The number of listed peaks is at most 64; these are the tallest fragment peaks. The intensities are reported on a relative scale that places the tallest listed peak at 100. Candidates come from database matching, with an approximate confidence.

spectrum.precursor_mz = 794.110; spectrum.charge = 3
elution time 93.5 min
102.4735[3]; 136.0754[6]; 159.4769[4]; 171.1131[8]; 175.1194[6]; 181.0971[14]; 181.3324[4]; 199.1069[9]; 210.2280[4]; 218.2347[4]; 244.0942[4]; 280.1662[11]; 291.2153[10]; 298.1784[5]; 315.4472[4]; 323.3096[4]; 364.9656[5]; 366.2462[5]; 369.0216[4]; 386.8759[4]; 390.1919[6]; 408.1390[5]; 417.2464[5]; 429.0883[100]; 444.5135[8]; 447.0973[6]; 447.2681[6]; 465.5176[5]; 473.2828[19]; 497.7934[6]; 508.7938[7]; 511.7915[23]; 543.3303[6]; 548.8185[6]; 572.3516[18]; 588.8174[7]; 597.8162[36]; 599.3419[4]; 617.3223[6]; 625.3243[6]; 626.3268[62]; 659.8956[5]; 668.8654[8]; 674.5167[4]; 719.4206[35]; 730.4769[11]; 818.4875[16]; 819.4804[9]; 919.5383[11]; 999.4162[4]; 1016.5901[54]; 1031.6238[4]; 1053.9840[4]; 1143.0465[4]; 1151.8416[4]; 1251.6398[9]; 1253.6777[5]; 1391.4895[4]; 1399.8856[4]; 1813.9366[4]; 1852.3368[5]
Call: (itraq4)-IK(itraq4)AEYEGDGIPTVFVAVAGR, 99%
PTMs: an iTRAQ 4-plex tag on the N-terminus and an iTRAQ 4-plex tag on K2
Molecular formula: C103[13C]6H174N26[15N]2O31
Bond coverage: 12 of 19
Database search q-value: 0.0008
Species: Homo sapiens
Precursor neutral mass: 2379.308 Da
Order not shown by the fragments: I1-E4, G7-D8, A16-G19
What each peak is:
y1: 175.12
y5: 473.28
y6: 572.35
y7: 719.42
y8: 818.49
y9: 919.54
y10: 1016.59
y10^2+: 508.79
b4: 730.48
b5^2+: 447.27
b6^2+: 511.79
b8^2+: 597.82
b9: 1251.64
b9^2+: 626.33
b9-H2O^2+: 617.32
int. GI: 171.11
int. PT-H2O: 181.10
int. PT: 199.11
int. PTV-H2O: 280.17
int. PTV: 298.18
int. VFVA: 417.25
Imm-Y: 136.08

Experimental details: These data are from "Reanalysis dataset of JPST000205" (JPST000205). Sample source (organism): Homo sapiens. Quantitative proteomics comparing a metastatic clone of the colorectal cancer cell line HCT116 with its non-metastatic parent clone. Samples were iTRAQ 4-plex labelled (metastatic: 116/117. Experimental condition: strain: HCT116; material: cells; health: colorectal cancer; itraq mix: metastatic clone (116, 117) vs non-metastatic parent clone (114, 115). The proteins had been digested by trypsin. Instrument | LTQ Orbitrap Velos.